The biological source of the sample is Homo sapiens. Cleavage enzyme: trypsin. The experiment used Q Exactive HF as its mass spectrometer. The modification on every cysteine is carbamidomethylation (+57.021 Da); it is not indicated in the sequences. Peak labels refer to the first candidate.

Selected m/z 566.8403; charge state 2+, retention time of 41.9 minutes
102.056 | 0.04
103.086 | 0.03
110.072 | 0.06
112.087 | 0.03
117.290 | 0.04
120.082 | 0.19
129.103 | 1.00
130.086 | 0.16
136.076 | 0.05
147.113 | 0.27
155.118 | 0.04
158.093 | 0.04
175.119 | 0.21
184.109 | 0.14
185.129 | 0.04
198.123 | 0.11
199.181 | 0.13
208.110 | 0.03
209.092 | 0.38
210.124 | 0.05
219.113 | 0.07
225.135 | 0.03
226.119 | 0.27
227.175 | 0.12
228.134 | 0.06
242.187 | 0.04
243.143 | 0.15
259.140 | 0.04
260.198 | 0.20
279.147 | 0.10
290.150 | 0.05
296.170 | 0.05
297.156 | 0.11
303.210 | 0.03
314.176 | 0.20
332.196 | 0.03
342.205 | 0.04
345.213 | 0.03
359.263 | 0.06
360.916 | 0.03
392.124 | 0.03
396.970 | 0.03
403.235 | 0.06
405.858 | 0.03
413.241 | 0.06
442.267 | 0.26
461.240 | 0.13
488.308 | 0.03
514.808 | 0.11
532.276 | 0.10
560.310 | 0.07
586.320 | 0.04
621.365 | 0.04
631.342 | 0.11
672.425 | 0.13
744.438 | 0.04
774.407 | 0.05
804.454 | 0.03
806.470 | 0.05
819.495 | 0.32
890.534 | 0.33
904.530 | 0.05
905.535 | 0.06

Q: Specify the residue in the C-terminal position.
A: Lysine [K].

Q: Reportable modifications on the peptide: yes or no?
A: Negative.

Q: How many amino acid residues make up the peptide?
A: 10 residues in total.

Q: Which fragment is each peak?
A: 147.113 is y1+ +K, 260.198 is y2+ +I, 359.263 is y3+ +V, 488.308 is y4+ +E, 672.425 is y6+ +AL, 819.495 is y7+ +F, 890.534 is y8+ +A, 243.143 is b2+ +NK, 314.176 is b3+ +A, 774.407 is b7+, 129.103 is y1-H2O+, 130.086 is y1-NH3+, 242.187 is y2-H2O+, 225.135 is b2-H2O+, 226.119 is b2-NH3+, 296.170 is b3-H2O+, 297.156 is b3-NH3+, 290.150 is internal AFA, 332.196 is internal FAL, 403.235 is internal AFAL, 413.241 is internal ALEV, 461.240 is internal FALE, 102.056 is Imm-E, 120.082 is Imm-F

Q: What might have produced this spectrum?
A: {"NKAFALEVIK": "99%"}

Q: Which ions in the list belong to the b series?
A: b2, b3 and b7.

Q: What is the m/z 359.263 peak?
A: It is y3+ at m/z 359.263: the last 3 residues (VIK), charge 1+.